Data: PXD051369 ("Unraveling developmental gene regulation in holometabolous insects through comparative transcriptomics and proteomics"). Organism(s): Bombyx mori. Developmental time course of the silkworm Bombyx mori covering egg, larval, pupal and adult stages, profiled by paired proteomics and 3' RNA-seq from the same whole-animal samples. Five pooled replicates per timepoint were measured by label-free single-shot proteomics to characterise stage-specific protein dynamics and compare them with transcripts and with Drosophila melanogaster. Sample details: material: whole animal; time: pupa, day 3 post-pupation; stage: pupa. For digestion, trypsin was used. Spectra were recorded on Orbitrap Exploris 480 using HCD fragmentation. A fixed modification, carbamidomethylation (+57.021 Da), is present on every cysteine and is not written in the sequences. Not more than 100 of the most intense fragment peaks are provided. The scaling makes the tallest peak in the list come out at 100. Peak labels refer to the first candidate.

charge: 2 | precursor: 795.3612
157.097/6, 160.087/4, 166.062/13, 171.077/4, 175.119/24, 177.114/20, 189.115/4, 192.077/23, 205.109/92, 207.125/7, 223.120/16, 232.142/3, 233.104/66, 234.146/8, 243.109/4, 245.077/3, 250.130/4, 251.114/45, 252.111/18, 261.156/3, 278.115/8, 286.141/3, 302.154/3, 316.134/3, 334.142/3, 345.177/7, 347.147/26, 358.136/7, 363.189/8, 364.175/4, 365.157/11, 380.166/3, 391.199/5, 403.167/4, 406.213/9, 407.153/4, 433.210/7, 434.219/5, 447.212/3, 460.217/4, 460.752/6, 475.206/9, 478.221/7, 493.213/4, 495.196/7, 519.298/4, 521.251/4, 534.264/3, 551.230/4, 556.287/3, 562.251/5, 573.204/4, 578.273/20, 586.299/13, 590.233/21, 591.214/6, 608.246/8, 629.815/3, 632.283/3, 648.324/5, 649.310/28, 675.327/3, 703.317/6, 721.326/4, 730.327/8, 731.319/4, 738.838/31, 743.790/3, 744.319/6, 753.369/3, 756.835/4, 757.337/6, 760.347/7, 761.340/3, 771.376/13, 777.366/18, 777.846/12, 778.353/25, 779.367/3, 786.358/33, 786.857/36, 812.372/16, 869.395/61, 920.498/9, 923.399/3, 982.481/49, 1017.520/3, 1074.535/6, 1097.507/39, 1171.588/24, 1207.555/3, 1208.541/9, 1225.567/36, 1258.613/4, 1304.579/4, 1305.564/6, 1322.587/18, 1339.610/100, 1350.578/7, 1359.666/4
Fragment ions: {"175.119": "y1", "434.219": "y3", "521.251": "y4", "578.273": "y5", "649.310": "y6", "812.372": "y7", "869.395": "y8", "982.481": "y9", "1097.507": "y10", "1225.567": "y11", "1339.610": "y12", "738.838": "y13++", "251.114": "b2", "365.157": "b3", "493.213": "b4", "608.246": "b5", "721.326": "b6", "778.353": "b7", "632.283": "y6-NH3", "1207.555": "y11-H2O", "1208.541": "y11-NH3", "1322.587": "y12-NH3", "730.327": "y13-NH3++", "233.104": "b2-H2O", "347.147": "b3-H2O", "475.206": "b4-H2O", "590.233": "b5-H2O", "591.214": "b5-NH3", "703.317": "b6-H2O", "923.399": "b8-H2O", "223.120": "a2", "786.358": "precursor-H2O++", "243.109": "int(NQ)", "252.111": "int(HN)", "286.141": "int(DLG)", "358.136": "int(NQD)", "380.166": "int(HNQ)", "495.196": "int(HNQD)", "786.857": "precursor-H2O++ iso1"}
Possible identities:
1. [+42.0106]-AHNQDLGYAGSCVR (fairly high, 90%)
Molecular formula: C65H100N22O23S
Share of listed intensity explained: 63%
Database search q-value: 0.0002
Residues the ladder does not order: C12-V13